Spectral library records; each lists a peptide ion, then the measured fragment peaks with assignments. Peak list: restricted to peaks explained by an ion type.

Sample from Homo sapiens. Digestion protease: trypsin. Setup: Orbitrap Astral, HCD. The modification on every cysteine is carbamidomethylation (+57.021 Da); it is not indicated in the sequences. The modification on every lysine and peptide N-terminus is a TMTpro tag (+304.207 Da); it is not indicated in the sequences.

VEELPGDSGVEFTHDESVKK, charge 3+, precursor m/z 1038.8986
404.283 33 b1
451.323 30 y1
533.325 22 b2
599.888 27 y5++
662.367 75 b3
775.454 100 b4
849.986 27 y9++
1044.547 44 b7
1162.120 15 y16-NH3++
1170.618 45 y16++
1198.762 17 y5
1287.677 19 b10
1313.785 46 y6
1450.865 28 y7
Conf.: 99%

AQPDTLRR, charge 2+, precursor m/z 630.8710
175.118 100 y1
305.213 25 intact tag
376.251 20 b1
504.310 19 b2
545.349 20 y4
621.861 13 p-H2O++
622.357 36 p-NH3++
817.453 12 b5
930.522 11 b6
1086.631 21 b7
Conf.: 98%